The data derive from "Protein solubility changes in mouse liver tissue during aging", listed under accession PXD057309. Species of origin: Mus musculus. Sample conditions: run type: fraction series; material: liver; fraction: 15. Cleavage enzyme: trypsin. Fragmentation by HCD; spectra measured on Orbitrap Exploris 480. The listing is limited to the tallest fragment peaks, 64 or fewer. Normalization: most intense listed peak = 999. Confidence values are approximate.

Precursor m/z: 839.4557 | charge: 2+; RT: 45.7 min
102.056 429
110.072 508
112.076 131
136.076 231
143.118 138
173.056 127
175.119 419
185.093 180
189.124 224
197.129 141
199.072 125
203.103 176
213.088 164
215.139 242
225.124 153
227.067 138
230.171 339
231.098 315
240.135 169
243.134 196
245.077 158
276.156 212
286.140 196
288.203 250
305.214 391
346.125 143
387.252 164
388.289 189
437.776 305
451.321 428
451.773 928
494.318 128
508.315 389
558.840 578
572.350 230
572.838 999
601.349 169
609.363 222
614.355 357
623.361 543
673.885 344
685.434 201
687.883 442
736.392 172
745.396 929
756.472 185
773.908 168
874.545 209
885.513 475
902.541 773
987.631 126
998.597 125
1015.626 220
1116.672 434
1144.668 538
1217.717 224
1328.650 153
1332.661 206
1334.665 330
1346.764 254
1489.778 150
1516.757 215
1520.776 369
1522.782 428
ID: (tmtpro)-RQLAELETEDGL - 0.99
Mods: a TMTpro tag on the N-terminus; Theoretical neutral mass: 1676.8906 Da; Precursor error: +3.7 ppm; Explained intensity: 47%; Backbone bonds with an ion: 7 of 11; Species: Mus musculus; Neutral mass: 1676.897 Da
Peak assignments: imm. E (102.056) | y2 (189.124) | y3-H2O (286.140) | tag ion (305.214) | internal-TED (346.125) | b6²⁺ (508.315) | b2-NH3 (572.350) | b7²⁺ (572.838) | b8-H2O²⁺ (614.355) | b8²⁺ (623.361) | b3-NH3 (685.434) | b9²⁺ (687.883) | b10-H2O²⁺ (736.392) | b10²⁺ (745.396) | b4-NH3 (756.472) | b11²⁺ (773.908) | a5 (874.545) | b5-NH3 (885.513) | b5 (902.541) | a6 (987.631) | b6-NH3 (998.597) | b6 (1015.626) | a7 (1116.672) | b7 (1144.668) | b10 (1489.778)